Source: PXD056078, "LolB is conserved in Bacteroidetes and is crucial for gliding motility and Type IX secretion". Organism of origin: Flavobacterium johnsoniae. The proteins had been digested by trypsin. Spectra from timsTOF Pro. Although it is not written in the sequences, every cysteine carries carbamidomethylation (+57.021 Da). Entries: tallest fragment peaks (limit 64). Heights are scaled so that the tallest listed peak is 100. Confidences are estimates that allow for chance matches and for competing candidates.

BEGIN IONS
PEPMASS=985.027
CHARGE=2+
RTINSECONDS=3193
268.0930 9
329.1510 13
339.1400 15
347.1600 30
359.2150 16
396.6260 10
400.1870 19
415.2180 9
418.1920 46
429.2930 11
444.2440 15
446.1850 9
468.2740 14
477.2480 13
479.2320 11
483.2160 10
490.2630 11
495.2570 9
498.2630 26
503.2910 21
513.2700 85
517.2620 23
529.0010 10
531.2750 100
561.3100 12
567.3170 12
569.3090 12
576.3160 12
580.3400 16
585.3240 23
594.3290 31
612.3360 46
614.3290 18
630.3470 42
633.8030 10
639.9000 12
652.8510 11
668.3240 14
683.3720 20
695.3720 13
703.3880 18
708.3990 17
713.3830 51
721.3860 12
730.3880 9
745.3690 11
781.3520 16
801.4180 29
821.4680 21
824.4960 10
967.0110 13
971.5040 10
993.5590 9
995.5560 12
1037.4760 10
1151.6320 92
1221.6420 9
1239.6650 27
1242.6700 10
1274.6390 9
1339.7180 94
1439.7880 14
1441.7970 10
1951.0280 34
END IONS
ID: SSTAALVTSGTATLETALFK, high
Modified residues: none; Intensity explained: 51%; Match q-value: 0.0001; Neutral mass: 1968.039 Da
Peak identities: 708.3990 [y6], 821.4680 [y7], 993.5590 [y9], 1151.6320 [y11], 576.3160 [y11^2], 1339.7180 [y13], 347.1600 [b4], 418.1920 [b5], 531.2750 [b6], 630.3470 [b7], 567.3170 [y11-H2O^2], 1221.6420 [y12-NH3], 329.1510 [b4-H2O], 400.1870 [b5-H2O], 513.2700 [b6-H2O], 612.3360 [b7-H2O], 713.3830 [b8-H2O], 415.2180 [internal-ATLE]